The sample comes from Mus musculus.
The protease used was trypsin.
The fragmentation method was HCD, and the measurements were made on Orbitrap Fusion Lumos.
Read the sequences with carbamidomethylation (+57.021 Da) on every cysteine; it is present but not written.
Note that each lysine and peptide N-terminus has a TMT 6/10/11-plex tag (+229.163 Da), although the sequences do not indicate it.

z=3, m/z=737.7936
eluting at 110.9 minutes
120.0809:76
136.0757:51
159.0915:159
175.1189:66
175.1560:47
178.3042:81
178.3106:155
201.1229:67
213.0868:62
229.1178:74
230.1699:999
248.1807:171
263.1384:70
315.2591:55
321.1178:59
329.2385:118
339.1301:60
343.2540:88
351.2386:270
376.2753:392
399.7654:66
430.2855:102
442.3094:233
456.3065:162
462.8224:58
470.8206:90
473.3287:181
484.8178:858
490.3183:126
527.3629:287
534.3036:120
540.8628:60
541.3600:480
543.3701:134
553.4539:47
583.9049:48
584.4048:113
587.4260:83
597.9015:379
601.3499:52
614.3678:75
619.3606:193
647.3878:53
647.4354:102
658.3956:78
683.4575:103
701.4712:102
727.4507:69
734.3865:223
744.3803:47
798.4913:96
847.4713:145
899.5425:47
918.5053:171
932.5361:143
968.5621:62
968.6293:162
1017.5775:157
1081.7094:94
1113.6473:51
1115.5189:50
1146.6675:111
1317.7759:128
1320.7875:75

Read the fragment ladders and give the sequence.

Converting the precursor at m/z 737.7936 (3+) to neutral mass gives 2210.359 Da.

Starting from water plus a proton (19.018), the y series reads from the C-terminus:
y1 376.2753: +357.2575 = K(+229.16)
y2 490.3183: +114.0430 = N
y3 619.3606: +129.0423 = E
y4 734.3865: +115.0259 = D
y5 847.4713: +113.0848 = L/I
y6 918.5053: +71.0340 = A
y7 1017.5775: +99.0722 = V
Whole peptide (MH+) minus the last y ion: 1193.79 = a gap (residues unknown)

b ions read from the N-terminal end; the starting point is a proton (1.007):
b1 587.4260: +586.4187 = K(+229.16) with the terminal +229.16
b2 701.4712: +114.0452 = N
b(n) 968.6293: +267.1581 = a gap (residues unknown)
b(n) 1081.7094: +113.0801 = L/I

Given the precursor mass, the b ion at 1081.7094 and the y ion at 1017.5775 break bonds that are 113.09 apart: L/I

The steps fix KN(267.1581 Da)LLVALDENK, where a mass stands for residues that they leave open. L stands for leucine or isoleucine, which have the same mass.

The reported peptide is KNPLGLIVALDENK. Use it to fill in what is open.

267.1581: PLG, 267.158 by calculation
Calculated mass 2210.361 Da; observed 2210.359 Da.

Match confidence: 99%
Marked peaks: 201.1229 is internal-LD-CO, 229.1178 is internal-LD, 230.1699 is tag ion, 351.2386 is b2^2+, 376.2753 is y1, 399.7654 is b3^2+, 456.3065 is b4^2+, 484.8178 is b5^2+, 490.3183 is y2, 541.3600 is b6^2+, 587.4260 is b1, 597.9015 is b7^2+, 601.3499 is y3-H2O, 619.3606 is y3, 647.4354 is b8^2+, 683.4575 is b2-H2O, 701.4712 is b2, 734.3865 is y4, 847.4713 is y5, 918.5053 is y6, 968.6293 is b5, 1017.5775 is y7, 1081.7094 is b6